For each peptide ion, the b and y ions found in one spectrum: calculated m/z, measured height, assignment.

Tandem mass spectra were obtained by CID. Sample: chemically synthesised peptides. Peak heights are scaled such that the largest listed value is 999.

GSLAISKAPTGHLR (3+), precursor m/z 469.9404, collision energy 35
    (145.061 4) <b2>
    (175.119 8) <y1>
    (213.135 11) <y3++>
    (258.145 97) <b3>
    (288.203 17) <y2>
    (292.169 3) <y5++>
    (329.182 211) <b4>
    (329.200 211) <b7++>
    (340.696 207) <y6++>
    (364.719 11) <b8++>
    (376.214 48) <y7++>
    (413.245 14) <b9++>
    (425.262 33) <y3>
    (440.262 135) <y8++>
    (442.266 124) <b5>
    (463.769 350) <b10++>
    (482.283 51) <y4>
    (483.778 345) <y9++>
    (529.298 23) <b6>
    (540.320 999) <y10++>
    (560.809 15) <b12++>
    (575.838 955) <y11++>
    (583.331 33) <y5>
    (617.351 10) <b13++>
    (632.380 161) <y12++>
    (657.393 12) <b7>
    (675.896 3) <y13++>
    (680.384 104) <y6>
    (728.430 64) <b8>
    (751.421 59) <y7>
    (825.483 1) <b9>
    (879.516 4) <y8>
    (926.531 3) <b10>
    (966.548 2) <y9>
    (983.552 2) <b11>
    (1079.632 1) <y10>

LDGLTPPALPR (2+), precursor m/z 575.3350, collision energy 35
    (175.119 2) <y1>
    (229.118 17) <b2>
    (272.172 37) <y2>
    (277.176 4) <y5++>
    (286.140 80) <b3>
    (325.703 50) <y6++>
    (376.227 15) <y7++>
    (385.256 23) <y3>
    (399.224 85) <b4>
    (432.769 1) <y8++>
    (456.293 13) <y4>
    (461.279 9) <y9++>
    (500.271 250) <b5>
    (518.793 5) <y10++>
    (553.346 40) <y5>
    (597.324 6) <b6>
    (650.398 999) <y6>
    (694.377 2) <b7>
    (751.446 405) <y7>
    (765.414 15) <b8>
    (864.530 9) <y8>
    (878.498 30) <b9>
    (921.552 37) <y9>
    (975.551 3) <b10>
    (1036.579 4) <y10>

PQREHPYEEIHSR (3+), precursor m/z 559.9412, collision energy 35
    (175.119 10) <y1>
    (200.109 3) <y3++>
    (226.119 7) <b2>
    (256.135 2) <b4++>
    (256.651 7) <y4++>
    (262.151 37) <y2>
    (321.172 3) <y5++>
    (324.664 64) <b5++>
    (373.191 66) <b6++>
    (382.220 16) <b3>
    (385.693 8) <y6++>
    (399.210 84) <y3>
    (454.722 142) <b7++>
    (467.225 25) <y7++>
    (511.262 44) <b4>
    (512.294 85) <y4>
    (515.751 999) <y8++>
    (519.244 115) <b8++>
    (583.765 105) <b9++>
    (640.307 49) <b10++>
    (641.337 120) <y5>
    (648.321 685) <b5>
    (708.836 35) <b11++>
    (726.853 36) <y11++>
    (745.374 5) <b6>
    (752.352 58) <b12++>
    (770.379 283) <y6>
    (790.882 23) <y12++>
    (908.437 31) <b7>
    (933.442 67) <y7>
    (1030.495 54) <y8>
    (1037.480 4) <b8>
    (1166.522 5) <b9>
    (1167.554 1) <y9>
    (1279.607 6) <b10>
    (1296.597 1) <y10>

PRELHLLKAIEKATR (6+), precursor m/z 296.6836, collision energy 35
    (127.584 76) <b2++>
    (159.104 3) <y4+++>
    (174.106 45) <y3++>
    (175.119 80) <y1>
    (192.106 19) <b3++>
    (202.119 6) <y5+++>
    (211.787 519) <b5+++>
    (238.153 75) <y4++>
    (248.648 15) <b4++>
    (249.482 9) <b6+++>
    (263.492 45) <y7+++>
    (276.167 224) <y2>
    (306.191 58) <y8+++>
    (317.177 418) <b5++>
    (343.885 999) <y9+++>
    (347.204 300) <y3>
    (353.554 252) <b9+++>
    (359.216 194) <y6++>
    (373.719 182) <b6++>
    (381.580 801) <y10+++>
    (383.204 55) <b3>
    (391.249 27) <b10+++>
    (394.735 240) <y7++>
    (427.266 101) <y11+++>
    (430.261 89) <b7++>
    (434.263 39) <b11+++>
    (458.782 297) <y8++>
    (464.961 14) <y12+++>
    (475.299 56) <y4>
    (476.961 16) <b12+++>
    (494.309 19) <b8++>
    (496.288 104) <b4>
    (500.640 3) <b13+++>
    (515.324 64) <y9++>
    (529.827 6) <b9++>
    (534.323 1) <b14+++>
    (560.009 1) <y14+++>
    (586.369 8) <b10++>
    (604.341 6) <y5>
    (633.347 7) <b5>
    (650.890 1) <b11++>
    (717.425 1) <y6>
    (746.431 1) <b6>
    (788.462 1) <y7>
    (859.515 1) <b7>

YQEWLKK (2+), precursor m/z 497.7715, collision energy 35
    (147.113 42) <y1>
    (275.208 200) <y2>
    (292.129 285) <b2>
    (352.211 1) <y5++>
    (388.292 47) <y3>
    (416.240 97) <y6++>
    (421.172 120) <b3>
    (574.371 225) <y4>
    (607.251 63) <b4>
    (703.414 999) <y5>
    (720.335 145) <b5>
    (831.472 106) <y6>
    (848.430 48) <b6>

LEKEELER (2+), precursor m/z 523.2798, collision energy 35
    (175.119 46) <y1>
    (243.134 83) <b2>
    (273.648 1) <y4++>
    (304.162 36) <y2>
    (315.161 1) <b5++>
    (338.169 1) <y5++>
    (371.229 31) <b3>
    (402.217 999) <y6++>
    (417.246 115) <y3>
    (436.224 3) <b7++>
    (466.738 182) <y7++>
    (500.271 127) <b4>
    (546.288 241) <y4>
    (629.314 59) <b5>
    (675.331 627) <y5>
    (742.398 21) <b6>
    (803.426 480) <y6>
    (871.441 47) <b7>
    (932.468 34) <y7>

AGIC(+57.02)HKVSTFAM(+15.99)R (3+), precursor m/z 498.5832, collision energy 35
    (175.119 27) <y1>
    (197.099 14) <y3++>
    (242.150 36) <b3>
    (270.123 15) <b5++>
    (270.634 15) <y4++>
    (321.157 8) <y5++>
    (322.154 40) <y2>
    (334.171 44) <b6++>
    (364.673 14) <y6++>
    (383.705 359) <b7++>
    (393.191 112) <y3>
    (402.181 23) <b4>
    (414.208 19) <y7++>
    (427.221 167) <b8++>
    (477.745 999) <b9++>
    (478.255 148) <y8++>
    (539.240 32) <b5>
    (540.260 158) <y4>
    (546.785 214) <y9++>
    (551.279 83) <b10++>
    (586.798 33) <b11++>
    (626.800 434) <y10++>
    (641.308 110) <y5>
    (660.315 40) <b12++>
    (667.334 81) <b6>
    (683.342 97) <y11++>
    (711.853 30) <y12++>
    (728.340 206) <y6>
    (766.403 31) <b7>
    (827.408 40) <y7>
    (853.435 9) <b8>
    (954.483 3) <b9>
    (955.503 7) <y8>

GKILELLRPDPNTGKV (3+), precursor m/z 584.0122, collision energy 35
    (186.124 146) <b2>
    (206.650 1) <b4++>
    (246.181 19) <y2>
    (271.171 16) <b5++>
    (299.208 121) <b3>
    (303.203 11) <y3>
    (308.177 6) <y6++>
    (365.690 5) <y7++>
    (384.255 31) <b7++>
    (404.250 19) <y4>
    (412.292 90) <b4>
    (414.217 14) <y8++>
    (462.305 228) <b8++>
    (492.267 79) <y9++>
    (510.832 30) <b9++>
    (518.293 26) <y5>
    (541.334 68) <b5>
    (548.809 71) <y10++>
    (568.345 409) <b10++>
    (605.351 120) <y11++>
    (615.346 818) <y6>
    (654.419 54) <b6>
    (669.872 216) <y12++>
    (673.893 58) <b12++>
    (724.417 235) <b13++>
    (726.414 673) <y13++>
    (730.373 22) <y7>
    (752.928 394) <b14++>
    (767.503 84) <b7>
    (782.956 999) <y14++>
    (816.975 206) <b15++>
    (827.426 170) <y8>
    (923.604 47) <b8>
    (983.527 12) <y9>
    (1020.656 2) <b9>
    (1096.611 3) <y10>
    (1135.683 22) <b10>
    (1209.695 2) <y11>
    (1232.736 1) <b11>
    (1338.738 2) <y12>
    (1346.779 1) <b12>
    (1447.827 1) <b13>

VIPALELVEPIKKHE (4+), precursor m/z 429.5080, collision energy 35
    (143.063 1) <y2++>
    (148.060 2) <y1>
    (181.108 1) <y4+++>
    (207.111 1) <y3++>
    (213.160 65) <b2>
    (271.158 1) <y4++>
    (285.119 6) <y2>
    (310.213 4) <b3>
    (327.191 5) <y8+++>
    (327.700 1) <y5++>
    (364.885 115) <y9+++>
    (376.227 19) <y6++>
    (381.250 85) <b4>
    (407.899 33) <y10+++>
    (413.214 1) <y3>
    (440.748 19) <y7++>
    (445.594 7) <y11+++>
    (469.273 1) <y12+++>
    (477.638 1) <b13+++>
    (490.282 165) <y8++>
    (494.334 93) <b5>
    (501.624 999) <y13+++>
    (523.324 1) <b14+++>
    (539.319 13) <y14+++>
    (541.309 1) <y4>
    (546.824 276) <y9++>
    (611.346 82) <y10++>
    (623.376 67) <b6>
    (654.393 1) <y5>
    (667.888 4) <y11++>
    (736.460 4) <b7>
    (751.446 1) <y6>
    (751.932 1) <y13++>
    (808.475 1) <y14++>

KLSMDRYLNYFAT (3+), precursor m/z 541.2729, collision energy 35
    (165.113 1) <b3++>
    (191.103 19) <y2>
    (242.186 15) <b2>
    (288.147 2) <b5++>
    (329.218 5) <b3>
    (338.171 9) <y3>
    (366.197 13) <b6++>
    (447.729 8) <b7++>
    (460.259 8) <b4>
    (504.271 36) <b8++>
    (524.267 63) <y8++>
    (561.292 56) <b9++>
    (575.286 25) <b5>
    (581.780 9) <y9++>
    (615.277 10) <y5>
    (642.824 214) <b10++>
    (647.300 12) <y10++>
    (716.358 549) <b11++>
    (728.361 8) <y6>
    (747.358 33) <y12++>
    (751.877 999) <b12++>
    (891.425 1) <y7>
    (894.450 3) <b7>
    (1007.534 2) <b8>
    (1047.526 1) <y8>
    (1121.577 1) <b9>
    (1162.553 1) <y9>
    (1284.641 2) <b10>

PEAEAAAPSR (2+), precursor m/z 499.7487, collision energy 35
    (175.119 43) <y1>
    (227.103 442) <b2>
    (251.143 3) <y5++>
    (262.151 16) <y2>
    (298.140 287) <b3>
    (351.182 7) <y7++>
    (359.204 428) <y3>
    (386.701 8) <y8++>
    (427.182 318) <b4>
    (430.241 465) <y4>
    (451.222 7) <y9++>
    (569.257 215) <b6>
    (572.315 564) <y6>
    (640.294 181) <b7>
    (701.358 324) <y7>
    (737.346 10) <b8>
    (772.395 999) <y8>
    (824.378 18) <b9>
    (901.437 117) <y9>

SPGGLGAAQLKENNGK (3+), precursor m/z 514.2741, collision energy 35
    (147.113 3) <y1>
    (185.092 48) <b2>
    (204.134 4) <y2>
    (242.114 22) <b3>
    (281.135 8) <y5++>
    (299.135 28) <b4>
    (318.177 5) <y3>
    (345.182 10) <y6++>
    (401.725 20) <y7++>
    (412.219 76) <b5>
    (432.220 20) <y4>
    (465.754 30) <y8++>
    (469.241 32) <b6>
    (490.780 38) <b11++>
    (501.272 55) <y9++>
    (536.791 47) <y10++>
    (540.278 14) <b7>
    (555.301 26) <b12++>
    (561.263 45) <y5>
    (565.302 461) <y11++>
    (611.315 24) <b8>
    (612.323 27) <b13++>
    (621.844 125) <y12++>
    (650.354 254) <y13++>
    (669.344 16) <b14++>
    (678.865 999) <y14++>
    (689.358 40) <y6>
    (697.855 25) <b15++>
    (727.392 44) <y15++>
    (739.373 18) <b9>
    (802.442 18) <y7>
    (852.457 12) <b10>
    (930.500 15) <y8>
    (1001.537 2) <y9>
    (1109.595 2) <b12>
    (1129.596 1) <y11>
    (1223.638 1) <b13>

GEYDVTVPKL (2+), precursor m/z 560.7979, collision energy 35
    (187.071 33) <b2>
    (260.197 39) <y2>
    (279.186 9) <y5++>
    (350.135 38) <b3>
    (357.250 999) <y3>
    (456.318 130) <y4>
    (465.162 34) <b4>
    (467.766 154) <y8++>
    (495.251 19) <b9++>
    (532.287 7) <y9++>
    (564.230 3) <b5>
    (656.434 41) <y6>
    (665.278 88) <b6>
    (764.346 470) <b7>
    (771.461 79) <y7>
    (861.399 22) <b8>
    (934.524 130) <y8>
    (989.494 23) <b9>

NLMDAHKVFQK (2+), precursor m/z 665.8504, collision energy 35
    (228.134 221) <b2>
    (275.171 85) <y2>
    (325.205 28) <y5++>
    (359.175 169) <b3>
    (393.735 15) <y6++>
    (405.700 12) <b7++>
    (422.240 580) <y3>
    (429.253 139) <y7++>
    (455.234 48) <b8++>
    (474.202 157) <b4>
    (486.767 163) <y8++>
    (521.308 480) <y4>
    (545.239 150) <b5>
    (552.287 999) <y9++>
    (592.798 391) <b10++>
    (608.829 306) <y10++>
    (649.403 840) <y5>
    (682.298 248) <b6>
    (786.462 468) <y6>
    (810.393 307) <b7>
    (857.499 555) <y7>
    (909.461 336) <b8>
    (972.526 704) <y8>
    (1056.530 364) <b9>
    (1103.567 521) <y9>
    (1184.588 254) <b10>
    (1216.651 3) <y10>